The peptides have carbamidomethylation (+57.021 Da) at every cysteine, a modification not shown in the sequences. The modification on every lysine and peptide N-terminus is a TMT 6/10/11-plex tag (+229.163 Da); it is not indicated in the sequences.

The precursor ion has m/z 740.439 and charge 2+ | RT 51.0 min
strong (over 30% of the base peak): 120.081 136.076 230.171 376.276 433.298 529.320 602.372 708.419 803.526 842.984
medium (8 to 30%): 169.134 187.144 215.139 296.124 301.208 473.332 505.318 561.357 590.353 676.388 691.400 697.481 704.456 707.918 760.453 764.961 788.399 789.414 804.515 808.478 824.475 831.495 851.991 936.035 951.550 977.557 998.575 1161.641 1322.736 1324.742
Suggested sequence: ALDFLWEK
ID confidence: confident
Modifications: only the fixed ones; Elemental formula: C66[13C]8H112N12[15N]2O17; Theoretical neutral mass: 1478.8539 Da; Explained intensity: 33%; Cleavages seen: 6 of 7; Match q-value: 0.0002; Neutral mass: 1478.863 Da
Ions assigned: {"120.081": "imm. F", "230.171": "tag ion", "301.208": "b1", "376.276": "y1", "505.318": "y2", "529.320": "b3", "676.388": "b4", "691.400": "y3", "951.550": "y5"}

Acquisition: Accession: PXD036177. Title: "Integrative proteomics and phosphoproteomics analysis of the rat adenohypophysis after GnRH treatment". The sample analysed here came from Rattus norvegicus. The study asks how gonadotropin-releasing hormone (GnRH) stimulation changes protein abundance and protein phosphorylation in the rat adenohypophysis, in relation to FSH synthesis and secretion. Male rats received a GnRH analog (gonadorelin) or served as negative controls, three pooled replicates per group. Samples were TMT-labelled, combined, fractionated by high-pH HPLC and analysed for the proteome and an IMAC-enriched phosphoproteome. Sample details: material: adenohypophysis; multiplexed conditions: negative control and GnRH (gonadorelin) treated. The peptides result from digestion with trypsin. MS2 spectra: HCD, acquired on Q Exactive HF.